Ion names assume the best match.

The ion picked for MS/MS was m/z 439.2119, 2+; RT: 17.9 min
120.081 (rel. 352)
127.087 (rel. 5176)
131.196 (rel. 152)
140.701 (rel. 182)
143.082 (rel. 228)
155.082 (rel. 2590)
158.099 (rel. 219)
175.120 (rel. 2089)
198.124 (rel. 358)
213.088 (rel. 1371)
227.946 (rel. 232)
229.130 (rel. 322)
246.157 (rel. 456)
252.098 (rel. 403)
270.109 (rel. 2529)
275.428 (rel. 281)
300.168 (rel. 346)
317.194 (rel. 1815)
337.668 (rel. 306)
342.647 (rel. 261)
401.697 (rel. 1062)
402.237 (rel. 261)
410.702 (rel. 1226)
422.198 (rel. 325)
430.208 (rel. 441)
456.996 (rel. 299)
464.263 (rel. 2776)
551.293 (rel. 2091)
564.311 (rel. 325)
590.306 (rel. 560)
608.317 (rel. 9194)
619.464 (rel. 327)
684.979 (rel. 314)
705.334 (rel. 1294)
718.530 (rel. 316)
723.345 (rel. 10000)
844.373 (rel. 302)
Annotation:
ion	m/z
y1	175.120
y2	246.157
y3	317.194
y4	464.263
y5	551.293
y6	608.317
y7	723.345
y8++	410.702
b2	155.082
b3	270.109
y2-NH3	229.130
y3-NH3	300.168
y6-H2O	590.306
y7-H2O	705.334
y8-H2O++	401.697
b3-H2O	252.098
a2	127.087
prec-H2O++	430.208
internal AA	143.082
internal PD	213.088
immonium F	120.081
Putative IDs:
1) GPDGSFAAR	firm
Mods: none | Monoisotopic mass: 876.4090 Da | Error: +0.3 ppm | Share of listed intensity explained: 91% | Bond coverage: 8 of 8 | Source protein: Uncharacterized protein (THSYN_31835, A0A2K8UJ11) | Residues: 113-121 | Observed mass: 876.409 Da | Residues the ladder does not order: none

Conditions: The sample under study is from Candidatus Thiodictyon syntrophicum str. Cad16. The proteins had been digested by trypsin. Instrument = Q Exactive; fragmentation = HCD.